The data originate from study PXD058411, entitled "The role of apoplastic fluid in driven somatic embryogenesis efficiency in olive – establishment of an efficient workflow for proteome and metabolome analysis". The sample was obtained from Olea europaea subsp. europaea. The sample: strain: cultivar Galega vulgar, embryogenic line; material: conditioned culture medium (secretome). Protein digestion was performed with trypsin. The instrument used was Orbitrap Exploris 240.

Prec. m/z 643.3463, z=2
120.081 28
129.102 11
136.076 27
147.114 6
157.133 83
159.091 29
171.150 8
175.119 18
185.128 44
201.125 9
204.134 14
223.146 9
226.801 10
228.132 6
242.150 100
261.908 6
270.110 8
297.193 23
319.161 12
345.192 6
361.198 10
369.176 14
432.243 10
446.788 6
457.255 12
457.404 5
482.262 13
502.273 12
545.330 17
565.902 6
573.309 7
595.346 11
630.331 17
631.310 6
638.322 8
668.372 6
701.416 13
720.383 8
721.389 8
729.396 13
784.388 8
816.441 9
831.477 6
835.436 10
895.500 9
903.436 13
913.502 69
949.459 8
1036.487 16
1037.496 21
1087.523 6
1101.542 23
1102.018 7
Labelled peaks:
m/z 147.114: y1
m/z 204.134: y2
m/z 319.161: y3
m/z 432.243: y4
m/z 545.330: y5
m/z 701.416: y7
m/z 816.441: y8
m/z 913.502: y9
m/z 457.255: y9++
m/z 1101.542: y11
m/z 185.128: b2
m/z 242.150: b3
m/z 129.102: y1-H2O
m/z 895.500: y9-H2O
m/z 157.133: a2
m/z 270.110: int. PDG
m/z 369.176: int. PDGV
m/z 482.262: int. PDGVL
m/z 595.346: int. PDGVLI
Proposed peptide: ALGMPDGVLIN(deam)GK
Match probability: 99%
Calculated mass: 1284.6748 Da
Share of listed intensity explained: 56%
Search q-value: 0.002
Species: Olea europaea
Observed mass: 1284.678 Da
Order not fixed by the main ion series: A1-L2, G7-V8